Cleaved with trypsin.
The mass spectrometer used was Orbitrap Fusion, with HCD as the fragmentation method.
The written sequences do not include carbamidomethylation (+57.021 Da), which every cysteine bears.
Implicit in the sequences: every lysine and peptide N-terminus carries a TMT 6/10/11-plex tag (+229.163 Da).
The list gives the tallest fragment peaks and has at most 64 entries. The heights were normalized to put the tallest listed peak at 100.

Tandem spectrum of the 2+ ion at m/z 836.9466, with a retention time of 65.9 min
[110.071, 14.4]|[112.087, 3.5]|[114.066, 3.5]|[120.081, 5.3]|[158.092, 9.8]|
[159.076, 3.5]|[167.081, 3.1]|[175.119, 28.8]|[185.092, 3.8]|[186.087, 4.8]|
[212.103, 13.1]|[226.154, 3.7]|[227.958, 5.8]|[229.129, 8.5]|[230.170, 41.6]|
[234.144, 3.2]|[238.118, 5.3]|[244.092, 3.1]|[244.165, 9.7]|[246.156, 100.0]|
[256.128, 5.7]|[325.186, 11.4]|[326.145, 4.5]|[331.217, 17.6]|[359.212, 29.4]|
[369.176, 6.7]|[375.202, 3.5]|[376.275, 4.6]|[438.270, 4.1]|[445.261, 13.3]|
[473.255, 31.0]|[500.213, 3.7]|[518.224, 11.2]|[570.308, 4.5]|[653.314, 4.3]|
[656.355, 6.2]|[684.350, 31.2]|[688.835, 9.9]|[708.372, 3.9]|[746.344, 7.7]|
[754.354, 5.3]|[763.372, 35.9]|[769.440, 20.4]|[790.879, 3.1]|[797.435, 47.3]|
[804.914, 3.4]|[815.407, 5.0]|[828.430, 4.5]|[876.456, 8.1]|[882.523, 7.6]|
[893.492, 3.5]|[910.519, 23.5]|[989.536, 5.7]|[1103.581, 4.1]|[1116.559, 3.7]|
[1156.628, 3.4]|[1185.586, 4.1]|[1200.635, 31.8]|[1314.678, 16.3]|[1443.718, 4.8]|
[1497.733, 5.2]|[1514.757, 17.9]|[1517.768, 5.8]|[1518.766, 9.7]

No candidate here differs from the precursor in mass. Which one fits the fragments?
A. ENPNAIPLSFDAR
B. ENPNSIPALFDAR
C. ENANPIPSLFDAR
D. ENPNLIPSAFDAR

Answer D: ENPNLIPSAFDAR.

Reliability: confident, 99%
Fragment assignments: y1 (175.119) | y2 (246.156) | y7 (763.372) | y8 (876.456) | y9 (989.536) | y10 (1103.581) | y11 (1200.635) | y12 (1314.678) | b1 (359.212) | b2 (473.255) | b3 (570.308) | b4 (684.350) | b5 (797.435) | b6 (910.519) | y1-NH3 (158.092) | y2-NH3 (229.129) | y7-NH3 (746.344) | b6-NH3 (893.492) | a1 (331.217) | a2 (445.261) | a4 (656.355) | a5 (769.440) | a6 (882.523) | precursor-NH3 2+ (828.430) | int(SA) (159.076) | int(PS-H2O) (167.081) | int(PS) (185.092) | int(NP) (212.103) | int(PSA-H2O) (238.118) | int(PSA) (256.128) | int(PNL) (325.186) | int(NPN) (326.145) | int(PNLI) (438.270) | int(PSAFD) (518.224) | imm R-NH3 (112.087) | imm F (120.081) | whole tag (230.170)